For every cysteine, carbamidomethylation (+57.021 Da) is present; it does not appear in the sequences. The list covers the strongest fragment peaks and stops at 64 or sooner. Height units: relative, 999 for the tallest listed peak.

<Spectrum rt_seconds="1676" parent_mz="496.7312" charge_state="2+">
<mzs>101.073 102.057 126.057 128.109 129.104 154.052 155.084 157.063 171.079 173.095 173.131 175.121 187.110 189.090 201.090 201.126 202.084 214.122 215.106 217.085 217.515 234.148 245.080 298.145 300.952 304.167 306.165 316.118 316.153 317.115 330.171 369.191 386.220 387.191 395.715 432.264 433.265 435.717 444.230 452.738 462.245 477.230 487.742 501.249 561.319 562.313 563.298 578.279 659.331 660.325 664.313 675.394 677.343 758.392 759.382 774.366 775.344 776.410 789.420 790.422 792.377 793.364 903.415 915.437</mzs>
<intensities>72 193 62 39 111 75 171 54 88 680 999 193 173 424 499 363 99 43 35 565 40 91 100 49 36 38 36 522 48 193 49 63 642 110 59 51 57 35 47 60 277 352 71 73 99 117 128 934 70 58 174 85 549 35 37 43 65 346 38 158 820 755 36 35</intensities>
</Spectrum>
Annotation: 175.12 is y1 +R, 306.17 is y2 +M, 477.23 is y4 +GN, 578.28 is y5 +T, 677.34 is y6 +V, 792.38 is y7 +D, 201.09 is b2 +AE, 316.12 is b3 +D, 660.33 is y6-NH3, 330.17 is y6-H2O++, 774.37 is y7-H2O, 775.34 is y7-NH3, 903.42 is y8-H2O, 173.10 is a2, 298.15 is internal-DVT-H2O, 316.15 is internal-DVT, 102.06 is E immonium
Matches:
1. AEDVTGNMR (high, 90%)
Modified residues: none
Error: +8.6 ppm
Bond coverage: 6 of 8
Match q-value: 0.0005
Looks chimeric with: TVEYDPNR, 2+, precursor 497.24. Ions: 201.13 is b2, 386.22 is y3, 501.25 is y4, 664.31 is y5, 793.36 is y6

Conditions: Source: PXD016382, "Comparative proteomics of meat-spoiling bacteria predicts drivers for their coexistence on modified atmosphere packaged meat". Experimental condition: material: bacterial cells; medium: meat simulation medium; time: exponential growth phase. Proteolysis: trypsin. The mass spectrometer used was Q Exactive HF-X, with HCD as the fragmentation method.